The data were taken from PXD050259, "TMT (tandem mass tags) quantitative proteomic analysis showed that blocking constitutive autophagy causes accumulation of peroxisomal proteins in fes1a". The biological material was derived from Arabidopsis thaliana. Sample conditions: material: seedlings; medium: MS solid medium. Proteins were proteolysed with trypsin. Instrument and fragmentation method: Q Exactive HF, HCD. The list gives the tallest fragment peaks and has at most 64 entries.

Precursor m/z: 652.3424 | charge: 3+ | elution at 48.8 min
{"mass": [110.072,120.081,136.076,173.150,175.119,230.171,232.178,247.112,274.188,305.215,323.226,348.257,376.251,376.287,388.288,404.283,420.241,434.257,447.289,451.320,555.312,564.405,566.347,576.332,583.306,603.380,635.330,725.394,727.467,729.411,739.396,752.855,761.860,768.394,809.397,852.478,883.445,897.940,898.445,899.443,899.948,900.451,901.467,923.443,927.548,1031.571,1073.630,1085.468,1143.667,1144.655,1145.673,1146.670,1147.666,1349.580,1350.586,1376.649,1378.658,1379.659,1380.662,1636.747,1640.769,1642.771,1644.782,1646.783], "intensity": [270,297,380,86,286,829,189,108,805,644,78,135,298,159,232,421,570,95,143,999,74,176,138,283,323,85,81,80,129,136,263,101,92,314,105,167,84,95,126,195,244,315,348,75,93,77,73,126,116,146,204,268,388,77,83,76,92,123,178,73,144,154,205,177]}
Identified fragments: 451.320 y1 +K(tmtpro); 566.347 y2 +D; 729.411 y3 +Y; 768.394 y9^2; 420.241 b1 +(tmtpro)-D; 583.306 b2 +Y; 809.397 b4 +PE; 923.443 b5 +N; 752.855 b9^2; 434.257 y4-H2O^2; 555.312 a2; 120.081 imm F; 136.076 imm Y; 305.215 cleaved tag
Top candidate: (tmtpro)-DYPENFRYDK(tmtpro) (99%)
Mods: a TMTpro tag on the N-terminus and a TMTpro tag on K10
Calculated mass: 1954.0082 Da
Precursor error: -1.4 ppm
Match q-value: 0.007